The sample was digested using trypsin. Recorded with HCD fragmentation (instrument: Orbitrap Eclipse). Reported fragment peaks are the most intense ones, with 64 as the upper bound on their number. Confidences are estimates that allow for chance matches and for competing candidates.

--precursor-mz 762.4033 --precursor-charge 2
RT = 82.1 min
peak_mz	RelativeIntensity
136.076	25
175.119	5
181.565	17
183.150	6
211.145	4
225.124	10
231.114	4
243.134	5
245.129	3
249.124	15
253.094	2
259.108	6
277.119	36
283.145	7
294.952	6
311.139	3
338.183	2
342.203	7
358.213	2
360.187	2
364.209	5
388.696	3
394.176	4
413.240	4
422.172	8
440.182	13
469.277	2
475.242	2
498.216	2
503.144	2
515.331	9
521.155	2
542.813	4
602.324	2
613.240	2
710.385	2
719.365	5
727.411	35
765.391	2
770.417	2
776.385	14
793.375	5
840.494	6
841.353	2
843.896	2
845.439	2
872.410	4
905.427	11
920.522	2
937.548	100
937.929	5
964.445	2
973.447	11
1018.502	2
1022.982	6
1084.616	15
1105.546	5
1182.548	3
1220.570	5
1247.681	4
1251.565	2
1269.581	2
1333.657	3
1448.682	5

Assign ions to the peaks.
y8: 937.55
b2: 277.12
y6: 727.41
imm Y: 136.08
y9: 1084.62
a2: 249.12
b3: 440.18
y4: 515.33
b3-H2O: 422.17
int. FY-CO: 283.15
int. PL-CO: 183.15
b2-H2O: 259.11
y7: 840.49
y1: 175.12
y6 2+: 364.21
y10: 1247.68
y9 2+: 542.81
int. PL: 211.15
int. FY: 311.14
int. FP: 245.13
int. FPL: 358.21
y8 2+: 469.28
y6-NH3: 710.39
y8-NH3: 920.52

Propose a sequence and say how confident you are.
EFYFPLPDVK(+42.01)AR
Confidence: near certain

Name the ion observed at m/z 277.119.
That peak, m/z 277.119, is b2: the first 2 residues (EF), charge 1+.

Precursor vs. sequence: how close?
Error +6.6 ppm vs. calculated m/z 762.3983.

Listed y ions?
y1, y4, y6, y7, y8, y9 and y10.